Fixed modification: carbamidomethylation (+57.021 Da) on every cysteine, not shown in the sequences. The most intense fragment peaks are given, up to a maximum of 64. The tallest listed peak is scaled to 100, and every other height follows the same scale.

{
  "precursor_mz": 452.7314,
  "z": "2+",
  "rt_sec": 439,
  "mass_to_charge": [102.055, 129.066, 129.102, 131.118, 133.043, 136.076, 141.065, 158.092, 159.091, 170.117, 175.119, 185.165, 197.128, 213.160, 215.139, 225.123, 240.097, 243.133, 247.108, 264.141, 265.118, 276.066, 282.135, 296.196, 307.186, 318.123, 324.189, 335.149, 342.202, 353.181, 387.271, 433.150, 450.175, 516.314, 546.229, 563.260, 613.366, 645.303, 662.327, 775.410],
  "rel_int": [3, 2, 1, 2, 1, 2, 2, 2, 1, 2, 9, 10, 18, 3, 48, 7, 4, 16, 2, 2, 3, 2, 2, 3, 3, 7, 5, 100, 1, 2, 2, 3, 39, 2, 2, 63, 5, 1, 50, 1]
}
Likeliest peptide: ELVLDCR
Confidence: 99%
Also possible: none
Theoretical neutral mass: 903.4484 Da; Explained intensity: 86%; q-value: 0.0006; Neutral mass: 903.448 Da; Residues whose order the peaks leave open: none
Explained peaks:
| m/z | ion |
|---|---|
| 102.055 | a1 |
| 133.043 | imm(C(cam)) |
| 158.092 | y1-NH3 |
| 175.119 | y1 |
| 185.165 | int LV-CO |
| 213.160 | int LV |
| 215.139 | a2 |
| 225.123 | b2-H2O |
| 243.133 | b2 |
| 276.066 | int DC |
| 282.135 | y4++ |
| 318.123 | y2-NH3 |
| 324.189 | b3-H2O |
| 335.149 | y2 |
| 342.202 | b3 |
| 433.150 | y3-NH3 |
| 450.175 | y3 |
| 546.229 | y4-NH3 |
| 563.260 | y4 |
| 645.303 | y5-NH3 |
| 662.327 | y5 |
| 775.410 | y6 |

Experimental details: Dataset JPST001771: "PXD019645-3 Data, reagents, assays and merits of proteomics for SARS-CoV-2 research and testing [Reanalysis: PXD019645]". Sample details: material: cells. Proteins were subjected to digestion with trypsin. Instrument used: Orbitrap Fusion Lumos.